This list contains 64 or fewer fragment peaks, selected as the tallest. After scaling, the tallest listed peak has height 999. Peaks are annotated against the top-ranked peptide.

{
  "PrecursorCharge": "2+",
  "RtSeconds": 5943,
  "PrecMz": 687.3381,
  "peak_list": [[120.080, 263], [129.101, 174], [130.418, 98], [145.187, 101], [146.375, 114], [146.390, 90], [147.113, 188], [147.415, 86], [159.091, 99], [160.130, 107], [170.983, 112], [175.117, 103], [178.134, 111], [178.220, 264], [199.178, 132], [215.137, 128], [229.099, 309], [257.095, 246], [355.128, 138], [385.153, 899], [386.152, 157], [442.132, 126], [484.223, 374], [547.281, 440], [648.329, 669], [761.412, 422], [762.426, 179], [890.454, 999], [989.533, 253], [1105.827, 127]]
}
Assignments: y1 +R (175.12) | y5 (547.28) | y6 +T (648.33) | y7 +I (761.41) | y8 +E (890.45) | y9 +V (989.53) | b2 +C[Pyro-carbamidomethyl]I (257.10) | b3 +Q (385.15) | b4 +V (484.22) | a2 (229.10) | internal-IT (215.14)
First choice: C[Pyro-carbamidomethyl]IQVEITPTSSR
Match confidence: 75%
Other possibilities: something else (25%)
Neutral mass: 1372.662 Da

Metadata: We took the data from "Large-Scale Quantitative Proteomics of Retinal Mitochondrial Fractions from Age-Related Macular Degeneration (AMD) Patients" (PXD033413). organism=Homo sapiens. Sample conditions: material: retinal pigment epithelium, organelle-enriched fraction; clinical group: early AMD (Minnesota Grading System stage 2). Enzyme used for proteolysis: trypsin. Acquisition was done on Orbitrap Fusion Lumos.